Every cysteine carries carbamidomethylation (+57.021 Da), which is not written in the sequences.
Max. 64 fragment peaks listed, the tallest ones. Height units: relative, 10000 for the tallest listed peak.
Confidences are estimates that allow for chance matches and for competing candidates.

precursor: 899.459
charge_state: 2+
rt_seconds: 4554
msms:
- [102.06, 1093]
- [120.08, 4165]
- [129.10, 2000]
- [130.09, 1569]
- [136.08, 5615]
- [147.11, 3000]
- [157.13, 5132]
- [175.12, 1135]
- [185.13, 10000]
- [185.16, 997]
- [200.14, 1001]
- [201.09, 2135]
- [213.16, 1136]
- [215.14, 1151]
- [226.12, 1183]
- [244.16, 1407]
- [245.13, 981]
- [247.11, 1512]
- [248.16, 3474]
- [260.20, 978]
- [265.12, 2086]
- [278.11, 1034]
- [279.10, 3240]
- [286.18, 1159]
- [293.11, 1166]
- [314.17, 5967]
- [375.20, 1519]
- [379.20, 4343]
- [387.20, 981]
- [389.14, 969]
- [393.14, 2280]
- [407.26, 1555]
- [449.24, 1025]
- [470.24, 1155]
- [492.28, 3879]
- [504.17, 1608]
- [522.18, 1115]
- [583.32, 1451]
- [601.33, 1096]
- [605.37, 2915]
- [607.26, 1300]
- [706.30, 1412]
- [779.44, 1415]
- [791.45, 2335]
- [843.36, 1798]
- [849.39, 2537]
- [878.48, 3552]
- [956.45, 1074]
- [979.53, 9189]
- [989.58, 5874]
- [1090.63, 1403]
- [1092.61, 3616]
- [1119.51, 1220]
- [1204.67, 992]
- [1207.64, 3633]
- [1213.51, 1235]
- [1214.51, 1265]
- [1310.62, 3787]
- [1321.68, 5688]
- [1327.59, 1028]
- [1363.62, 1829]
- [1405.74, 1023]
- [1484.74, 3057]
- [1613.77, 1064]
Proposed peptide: IAEYNDITSWLLMTK 0.99
Formula: C82H128N18O25S | Calculated mass: 1796.9019 Da | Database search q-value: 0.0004 | Protein: Spectrin beta chain (LOC116290061, A0A6P8HCV3) | Location: 788-802 | Neutral mass: 1796.903 Da | Termini: one end was not made by the enzyme
Fragment assignments: E immonium (102.06) | y(1)-H2O+ (129.10) | y(1)-NH3+ (130.09) | Y immonium (136.08) | y(1)+ (147.11) | a(2)+ (157.13) | b(2)+ (185.13) | AE internal (201.09) | IT internal (215.14) | y(2)+ (248.16) | EY-CO internal (265.12) | YN internal (278.11) | a(3)+ (286.18) | EY internal (293.11) | b(3)+ (314.17) | y(3)+ (379.20) | SWL internal (387.20) | YND internal (393.14) | y(4)+ (492.28) | EYND internal (522.18) | y(5)+ (605.37) | b(6)+ (706.30) | y(6)+ (791.45) | y(7)+ (878.48) | y(8)+ (979.53) | y(9)+ (1092.61) | y(10)+ (1207.64) | y(11)+ (1321.68) | y(12)+ (1484.74) | y(13)+ (1613.77)

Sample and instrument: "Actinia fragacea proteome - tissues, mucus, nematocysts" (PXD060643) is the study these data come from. The sample derives from Actinia fragacea. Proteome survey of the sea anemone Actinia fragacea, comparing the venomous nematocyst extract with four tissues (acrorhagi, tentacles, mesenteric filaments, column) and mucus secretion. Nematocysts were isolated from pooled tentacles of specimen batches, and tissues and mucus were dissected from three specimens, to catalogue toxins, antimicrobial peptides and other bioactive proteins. Peptides were generated by digestion with trypsin. Instrument: Q Exactive HF.